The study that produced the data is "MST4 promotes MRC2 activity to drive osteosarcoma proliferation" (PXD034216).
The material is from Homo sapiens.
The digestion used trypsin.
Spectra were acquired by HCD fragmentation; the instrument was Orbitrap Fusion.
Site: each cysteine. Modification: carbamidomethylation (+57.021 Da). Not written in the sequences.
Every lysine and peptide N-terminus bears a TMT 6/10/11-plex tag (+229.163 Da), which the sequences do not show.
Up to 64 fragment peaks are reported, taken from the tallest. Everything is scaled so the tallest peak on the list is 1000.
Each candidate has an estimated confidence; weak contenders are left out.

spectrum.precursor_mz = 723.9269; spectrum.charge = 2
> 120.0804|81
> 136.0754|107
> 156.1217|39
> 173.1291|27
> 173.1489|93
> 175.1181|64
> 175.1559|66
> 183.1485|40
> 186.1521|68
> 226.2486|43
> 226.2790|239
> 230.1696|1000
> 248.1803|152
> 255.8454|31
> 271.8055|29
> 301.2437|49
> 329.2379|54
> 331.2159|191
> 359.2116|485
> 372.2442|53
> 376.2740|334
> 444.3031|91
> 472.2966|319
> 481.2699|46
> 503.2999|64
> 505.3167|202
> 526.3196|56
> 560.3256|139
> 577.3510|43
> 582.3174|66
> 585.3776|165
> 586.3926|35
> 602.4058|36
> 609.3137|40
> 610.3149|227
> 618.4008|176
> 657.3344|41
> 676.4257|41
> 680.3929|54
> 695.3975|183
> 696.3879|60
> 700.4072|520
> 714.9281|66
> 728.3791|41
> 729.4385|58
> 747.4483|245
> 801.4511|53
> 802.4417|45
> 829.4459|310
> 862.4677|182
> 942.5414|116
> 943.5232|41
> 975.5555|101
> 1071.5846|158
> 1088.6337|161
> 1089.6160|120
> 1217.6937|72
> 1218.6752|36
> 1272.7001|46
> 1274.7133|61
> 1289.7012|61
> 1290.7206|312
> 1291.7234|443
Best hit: ELLDEIEK, probability 0.55; alternatively ELDLEIEK, probability 0.20
These differ by one swap of neighbours.
Fragment assignments for the first candidate: tag ion 230.1696 | a1 331.2159 | b1 359.2116 | y1 376.2740 | a2 444.3031 | b2 472.2966 | y2 505.3167 | b3 585.3776 | y3 618.4008 | b4 700.4072 | prec-H2O++ 714.9281 | y4-H2O 729.4385 | y4 747.4483 | a5 801.4511 | b5 829.4459 | y5 862.4677 | b6 942.5414 | y6 975.5555 | b7 1071.5846 | y7 1088.6337